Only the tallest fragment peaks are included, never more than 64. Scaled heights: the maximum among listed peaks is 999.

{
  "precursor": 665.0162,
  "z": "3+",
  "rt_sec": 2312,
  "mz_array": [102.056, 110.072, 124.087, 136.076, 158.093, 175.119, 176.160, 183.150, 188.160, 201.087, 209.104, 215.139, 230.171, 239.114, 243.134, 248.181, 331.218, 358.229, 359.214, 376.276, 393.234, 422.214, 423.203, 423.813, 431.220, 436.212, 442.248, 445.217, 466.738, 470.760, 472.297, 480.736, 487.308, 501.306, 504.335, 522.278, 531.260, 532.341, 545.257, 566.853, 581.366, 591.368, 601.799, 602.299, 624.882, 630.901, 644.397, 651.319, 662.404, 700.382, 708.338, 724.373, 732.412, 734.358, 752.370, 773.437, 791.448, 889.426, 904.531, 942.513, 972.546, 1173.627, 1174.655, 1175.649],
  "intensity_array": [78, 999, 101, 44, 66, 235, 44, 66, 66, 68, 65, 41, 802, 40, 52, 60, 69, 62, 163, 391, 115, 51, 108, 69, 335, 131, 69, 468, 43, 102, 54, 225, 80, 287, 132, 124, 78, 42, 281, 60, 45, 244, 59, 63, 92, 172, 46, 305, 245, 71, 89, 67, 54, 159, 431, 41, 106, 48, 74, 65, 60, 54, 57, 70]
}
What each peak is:
* 376.276 = y(1) +K(+229.16)
* 504.335 = y(2) +Q
* 591.368 = y(3) +S
* 662.404 = y(4) +A
* 791.448 = y(5) +E
* 904.531 = y(6) +L
* 393.234 = b(1) +(+229.16)-Y
* 522.278 = b(2) +E
* 651.319 = b(3) +E
* 752.370 = b(4) +T
* 889.426 = b(5) +H
* 445.217 = b(5)++
* 480.736 = b(6)++ +A
* 545.257 = b(7)++ +E
* 601.799 = b(8)++ +L
* 487.308 = y(2)-NH3
* 644.397 = y(4)-H2O
* 773.437 = y(5)-H2O
* 734.358 = b(4)-H2O
* 436.212 = b(5)-H2O++
* 724.373 = a(4)
* 201.087 = int AE
* 209.104 = int HA
* 215.139 = int EL-CO
* 239.114 = int TH
* 243.134 = int EL
* 102.056 = immonium E
* 110.072 = immonium H
* 136.076 = immonium Y
* 230.171 = whole tag
* 602.299 = b(8)++ iso1
Rank 1: (+229.16)-YEETHAELEASQK(+229.16) (high, 99%)
Modifications: a TMT 6/10/11-plex tag on the N-terminus and a TMT 6/10/11-plex tag on K13; Formula: C81[13C]8H139N19[15N]2O30; Calculated monoisotopic mass: 1992.0206 Da; Precursor mass error: +3.1 ppm; Intensity explained: 66%; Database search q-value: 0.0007; Measured neutral mass: 1992.027 Da

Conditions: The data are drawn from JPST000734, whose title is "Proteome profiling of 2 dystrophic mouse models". The biological material was derived from Mus musculus. Sample details: strain: C57BL/6 background; material: tibialis anterior muscle; health: mixed: healthy and Duchenne muscular dystrophy models; multiplexed genotypes: wild type, mdx, mdx52 (3 mice each); fraction: IEF fraction 43. Digestion of the proteins employed trypsin. Note that the data were acquired on Q Exactive with HCD fragmentation.